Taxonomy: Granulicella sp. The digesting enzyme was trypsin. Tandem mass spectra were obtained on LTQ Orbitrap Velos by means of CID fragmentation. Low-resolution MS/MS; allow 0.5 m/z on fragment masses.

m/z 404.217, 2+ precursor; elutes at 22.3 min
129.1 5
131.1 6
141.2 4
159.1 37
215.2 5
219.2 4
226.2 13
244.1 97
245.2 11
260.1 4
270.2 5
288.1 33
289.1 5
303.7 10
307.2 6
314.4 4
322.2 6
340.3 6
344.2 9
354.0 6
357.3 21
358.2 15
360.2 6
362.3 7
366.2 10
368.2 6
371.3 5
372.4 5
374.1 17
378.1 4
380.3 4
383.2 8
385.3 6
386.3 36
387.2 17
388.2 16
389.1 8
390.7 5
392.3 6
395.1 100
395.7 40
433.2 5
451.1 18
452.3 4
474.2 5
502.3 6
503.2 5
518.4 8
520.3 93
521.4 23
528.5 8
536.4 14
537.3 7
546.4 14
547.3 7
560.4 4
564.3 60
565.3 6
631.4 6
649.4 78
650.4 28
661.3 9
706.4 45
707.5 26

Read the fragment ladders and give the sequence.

Since the precursor at m/z 404.217 has charge 2+, its neutral mass is 806.419 Da.

The y series is read from the C-terminus and starts from water plus a proton (19.018):
y2 244.1: +225.1 = tentatively K/Q + P, order unknown
y3 357.3: +113.2 = L/I
y4 520.3: +163.0 = Y
y5 649.4: +129.1 = E
y6 706.4: +57.0 = G
Delta (MH+ - last y): 101.0 = T

The b ions, taken from the N-terminus, build up from a proton (1.007):
b2 159.1: +158.1 = tentatively A + S, or G + T, order unknown
b3 288.1: +129.0 = E
b4 451.1: +163.0 = Y
b5 564.3: +113.2 = L/I
b6 661.3: +97.0 = P
Difference between MH+ less water and the last b ion: 128.1 = K/Q

Spectrum assigned to TGEYIPK (calc. 806.417 Da). Note that the steps do not separate L from I or K from Q.

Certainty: very high
Marked peaks:
* 395.1 = precursor-H2O^2+
* 244.1 = y_2
* 520.3 = y_4
* 649.4 = y_5
* 564.3 = b_5
* 706.4 = y_6
* 159.1 = b_2
* 288.1 = b_3
* 650.4 = y_5 isotope
* 707.5 = y_6 isotope
* 521.4 = y_4 isotope
* 357.3 = y_3
* 451.1 = b_4
* 226.2 = y_2-H2O
* 661.3 = b_6
* 340.3 = y_3-NH3
* 502.3 = y_4-H2O
* 131.1 = a_2
* 565.3 = b_5 isotope
* 631.4 = y_5-H2O
* 129.1 = y_1-H2O
* 433.2 = b_4-H2O
* 452.3 = b_4 isotope
* 141.2 = b_2-H2O
* 260.1 = a_3